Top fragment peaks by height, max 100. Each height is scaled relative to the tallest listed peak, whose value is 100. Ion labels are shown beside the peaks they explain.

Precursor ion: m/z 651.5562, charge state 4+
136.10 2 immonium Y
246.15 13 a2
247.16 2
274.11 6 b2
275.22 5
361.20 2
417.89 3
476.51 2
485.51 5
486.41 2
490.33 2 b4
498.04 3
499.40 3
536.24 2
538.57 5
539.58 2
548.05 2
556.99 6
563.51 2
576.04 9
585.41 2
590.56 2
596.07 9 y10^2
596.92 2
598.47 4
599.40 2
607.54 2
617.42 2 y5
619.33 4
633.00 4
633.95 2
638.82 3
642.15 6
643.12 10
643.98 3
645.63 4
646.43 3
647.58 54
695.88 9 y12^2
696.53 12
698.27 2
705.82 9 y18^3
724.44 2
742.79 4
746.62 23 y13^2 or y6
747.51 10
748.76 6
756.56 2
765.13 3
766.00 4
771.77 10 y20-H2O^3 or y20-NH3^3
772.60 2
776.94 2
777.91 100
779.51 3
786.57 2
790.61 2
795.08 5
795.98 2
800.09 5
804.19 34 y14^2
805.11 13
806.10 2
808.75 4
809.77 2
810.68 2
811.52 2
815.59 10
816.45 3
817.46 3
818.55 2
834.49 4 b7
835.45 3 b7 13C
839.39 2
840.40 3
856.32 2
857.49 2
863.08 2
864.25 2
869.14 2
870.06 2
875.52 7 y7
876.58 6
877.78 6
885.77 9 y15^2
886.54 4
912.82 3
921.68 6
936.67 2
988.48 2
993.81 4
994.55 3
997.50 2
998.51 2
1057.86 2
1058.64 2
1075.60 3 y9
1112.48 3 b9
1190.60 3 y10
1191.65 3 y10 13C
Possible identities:
  C[+57.0215]LSEKDTYDTSIDSLEENLDKK - 0.99
Modifications: carbamidomethylation on C1
Calculated mass: 2602.1956 Da
Precursor mass error: +0.0 ppm
Explained intensity: 26%
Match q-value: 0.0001
Protein: Isoform 3 of Ligand-dependent corepressor (LCOR, Q96JN0-3)
Protein positions: 782-803
Taxon: Homo sapiens
Residues whose order the peaks leave open: C1-L2, S3-E4, K5-T7, S11-I12, S14-L15, N18-K22

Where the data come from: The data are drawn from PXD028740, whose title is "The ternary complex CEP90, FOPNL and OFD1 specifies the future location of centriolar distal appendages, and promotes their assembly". Taxon: Homo sapiens. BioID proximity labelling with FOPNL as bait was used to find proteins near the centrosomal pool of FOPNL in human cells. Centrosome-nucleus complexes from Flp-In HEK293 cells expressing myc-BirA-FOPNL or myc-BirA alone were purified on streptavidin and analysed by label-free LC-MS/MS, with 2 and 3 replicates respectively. Sample conditions: strain: HEK293 Flp-In T-REx; material: centrosome-nucleus complexes; extract: streptavidin pull-down (BioID). Proteolysis: trypsin. Measured on Orbitrap Fusion (CID). Expect fragment mass errors of up to 0.5 m/z.